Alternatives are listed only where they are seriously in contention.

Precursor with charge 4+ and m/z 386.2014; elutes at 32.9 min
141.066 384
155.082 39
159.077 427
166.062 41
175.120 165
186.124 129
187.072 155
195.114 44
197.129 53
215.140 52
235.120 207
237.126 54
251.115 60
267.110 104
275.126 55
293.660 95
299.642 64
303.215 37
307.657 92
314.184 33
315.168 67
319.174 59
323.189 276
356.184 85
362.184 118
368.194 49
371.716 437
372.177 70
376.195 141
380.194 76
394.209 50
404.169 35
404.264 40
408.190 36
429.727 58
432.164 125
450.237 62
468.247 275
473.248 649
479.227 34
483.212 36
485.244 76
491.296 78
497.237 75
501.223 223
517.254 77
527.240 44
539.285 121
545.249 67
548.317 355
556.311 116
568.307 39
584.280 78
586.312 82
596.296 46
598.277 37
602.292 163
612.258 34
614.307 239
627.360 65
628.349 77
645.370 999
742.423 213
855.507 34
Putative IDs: {"GEPHHELPPGSTKR": "99%"}
Molecular formula: C66H104N22O21
Theoretical neutral mass: 1540.7746 Da
Explained intensity: 56%
Organism: Homo sapiens
Precursor neutral mass: 1540.776 Da
Residues the ladder does not order: G1-E2, P3-E6
Interpreted peaks:
141.066 384 none
155.082 39 PG internal
159.077 427 a(2)
166.062 41 none
175.120 165 y(1)
186.124 129 none
187.072 155 b(2)
195.114 44 PP internal
197.129 53 none
215.140 52 none
235.120 207 PH internal
237.126 54 none
251.115 60 none
267.110 104 HE internal
275.126 55 HH internal
293.660 95 none
299.642 64 none
303.215 37 y(2)
307.657 92 none
314.184 33 y(6)-H2O++
315.168 67 none
319.174 59 none
323.189 276 y(6)++
356.184 85 none
362.184 118 HEL-H2O internal
368.194 49 none
371.716 437 y(7)++
372.177 70 PHH internal
376.195 141 none
380.194 76 HEL internal
394.209 50 none
404.169 35 HHE internal
404.264 40 y(3)
408.190 36 none
429.727 58 none
432.164 125 none
450.237 62 none
468.247 275 none
473.248 649 none
479.227 34 none
483.212 36 none
485.244 76 none
491.296 78 y(4)
497.237 75 none
501.223 223 EPHH internal
517.254 77 b(10)-H2O++
527.240 44 none
539.285 121 none
545.249 67 none
548.317 355 y(5)
556.311 116 none
568.307 39 none
584.280 78 none
586.312 82 none
596.296 46 none
598.277 37 none
602.292 163 none
612.258 34 none
614.307 239 PHHEL internal
627.360 65 y(6)-H2O
628.349 77 y(6)-NH3
645.370 999 y(6)
742.423 213 y(7)
855.507 34 y(8)

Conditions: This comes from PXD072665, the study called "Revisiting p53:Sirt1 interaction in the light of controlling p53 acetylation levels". The sample analysed here came from Homo sapiens. Sample conditions: material: recombinant acetylated p53 with Sirt1; genotype: p53 wild type (tetrameric), acetylated by p300; treatment: Sirt1 deacetylation with NAD+; time: 0 min after Sirt1 addition; extract: ArgC digest. Fragmentation mode: HCD.